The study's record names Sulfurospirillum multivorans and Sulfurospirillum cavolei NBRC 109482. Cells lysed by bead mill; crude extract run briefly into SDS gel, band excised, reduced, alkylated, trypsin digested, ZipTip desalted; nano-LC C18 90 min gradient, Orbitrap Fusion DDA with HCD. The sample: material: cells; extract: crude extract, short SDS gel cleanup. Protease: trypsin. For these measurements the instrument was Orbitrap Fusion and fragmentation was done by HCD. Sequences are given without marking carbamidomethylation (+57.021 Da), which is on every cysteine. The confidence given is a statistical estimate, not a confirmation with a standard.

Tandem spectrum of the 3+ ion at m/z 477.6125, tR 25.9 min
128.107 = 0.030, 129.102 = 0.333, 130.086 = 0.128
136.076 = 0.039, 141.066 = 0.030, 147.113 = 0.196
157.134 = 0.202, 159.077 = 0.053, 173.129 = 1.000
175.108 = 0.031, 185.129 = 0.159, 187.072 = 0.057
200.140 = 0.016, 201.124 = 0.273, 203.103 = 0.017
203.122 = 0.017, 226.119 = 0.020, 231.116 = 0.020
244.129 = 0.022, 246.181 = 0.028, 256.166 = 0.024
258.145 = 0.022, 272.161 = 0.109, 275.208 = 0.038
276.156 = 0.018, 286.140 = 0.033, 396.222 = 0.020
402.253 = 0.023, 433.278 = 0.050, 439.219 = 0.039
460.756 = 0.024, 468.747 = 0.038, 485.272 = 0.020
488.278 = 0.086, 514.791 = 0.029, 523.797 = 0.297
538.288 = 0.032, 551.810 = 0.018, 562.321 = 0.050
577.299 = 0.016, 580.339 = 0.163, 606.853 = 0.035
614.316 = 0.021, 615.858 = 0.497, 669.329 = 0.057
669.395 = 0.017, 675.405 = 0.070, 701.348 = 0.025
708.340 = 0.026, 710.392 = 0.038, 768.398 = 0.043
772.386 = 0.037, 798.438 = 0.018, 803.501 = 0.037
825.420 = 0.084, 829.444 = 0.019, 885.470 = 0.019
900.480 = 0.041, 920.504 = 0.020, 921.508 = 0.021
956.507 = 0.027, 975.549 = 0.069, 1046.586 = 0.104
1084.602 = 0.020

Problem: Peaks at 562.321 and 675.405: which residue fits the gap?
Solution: Taking the difference yields 113.084, in agreement with leucine or isoleucine (L/I), residue mass 113.084.

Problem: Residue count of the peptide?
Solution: The peptide is 14 residues long.

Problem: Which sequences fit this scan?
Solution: SIALAGDKLESAKK (near certain, 99%)

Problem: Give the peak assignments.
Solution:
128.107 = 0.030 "?", 129.102 = 0.333 "y1-H2O", 130.086 = 0.128 "y1-NH3"
136.076 = 0.039 "?", 141.066 = 0.030 "internal-SA-H2O", 147.113 = 0.196 "y1"
157.134 = 0.202 "internal-IA-CO", 159.077 = 0.053 "internal-SA", 173.129 = 1.000 "a2"
175.108 = 0.031 "?", 185.129 = 0.159 "internal-IA", 187.072 = 0.057 "?"
200.140 = 0.016 "internal-AK", 201.124 = 0.273 "b2", 203.103 = 0.017 "?"
203.122 = 0.017 "?", 226.119 = 0.020 "?", 231.116 = 0.020 "?"
244.129 = 0.022 "internal-DK", 246.181 = 0.028 "?", 256.166 = 0.024 "internal-ALA"
258.145 = 0.022 "?", 272.161 = 0.109 "b3", 275.208 = 0.038 "y2"
276.156 = 0.018 "?", 286.140 = 0.033 "?", 396.222 = 0.020 "?"
402.253 = 0.023 "y7(2+)", 433.278 = 0.050 "y4", 439.219 = 0.039 "?"
460.756 = 0.024 "?", 468.747 = 0.038 "?", 485.272 = 0.020 "?"
488.278 = 0.086 "y9(2+)", 514.791 = 0.029 "y10-H2O(2+)", 523.797 = 0.297 "y10(2+)"
538.288 = 0.032 "?", 551.810 = 0.018 "?", 562.321 = 0.050 "y5"
577.299 = 0.016 "?", 580.339 = 0.163 "y11(2+)", 606.853 = 0.035 "y12-H2O(2+)"
614.316 = 0.021 "?", 615.858 = 0.497 "y12(2+)", 669.329 = 0.057 "?"
669.395 = 0.017 "?", 675.405 = 0.070 "y6", 701.348 = 0.025 "?"
708.340 = 0.026 "?", 710.392 = 0.038 "?", 768.398 = 0.043 "?"
772.386 = 0.037 "?", 798.438 = 0.018 "?", 803.501 = 0.037 "y7"
825.420 = 0.084 "?", 829.444 = 0.019 "?", 885.470 = 0.019 "?"
900.480 = 0.041 "?", 920.504 = 0.020 "?", 921.508 = 0.021 "?"
956.507 = 0.027 "?", 975.549 = 0.069 "y9", 1046.586 = 0.104 "y10"
1084.602 = 0.020 "?"

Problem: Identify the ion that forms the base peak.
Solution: m/z 173.129 is assigned as a2, that is, the first 2 residues (SI), charge 1+, minus CO.